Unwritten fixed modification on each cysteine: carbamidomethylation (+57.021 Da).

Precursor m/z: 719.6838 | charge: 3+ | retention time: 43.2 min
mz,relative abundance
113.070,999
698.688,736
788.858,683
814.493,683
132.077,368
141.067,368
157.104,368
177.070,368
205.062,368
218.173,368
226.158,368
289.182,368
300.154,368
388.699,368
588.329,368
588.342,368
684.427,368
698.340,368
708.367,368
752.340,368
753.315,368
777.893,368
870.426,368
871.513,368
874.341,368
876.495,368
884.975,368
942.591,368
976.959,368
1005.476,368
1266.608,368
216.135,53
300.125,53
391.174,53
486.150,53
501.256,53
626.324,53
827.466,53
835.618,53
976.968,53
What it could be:
- M(ox)GPSDVCTVDHQLLALDAAK (confidence 90%)
Modifications: oxidation on M1 | Theoretical neutral mass: 2156.0242 Da | Intensity explained: 36% | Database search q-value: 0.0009 | Observed mass: 2156.030 Da | Residues the ladder does not order: P3-S4, C7-H11, A15-D17, A18-K20
Assignments: 141.07 = b2-CH4SO, 177.07 = a2, 205.06 = b2, 289.18 = y3, 300.15 = ALD internal, 486.15 = b5-H2O, 588.33 = y6, 698.34 = precursor-CH4SO^3, 777.89 = y14^2, 814.49 = y8, 827.47 = y15^2, 884.98 = y16^2, 942.59 = y9, 976.97 = y18^2, 1005.48 = y19^2

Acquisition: The material is from Vitis vinifera. Sample details: material: leaf apoplastic fluid; extract: apoplastic proteins, methanol/ammonium acetate precipitated, in-gel trypsin digest. For digestion, trypsin was used. The data come from TripleTOF 6600.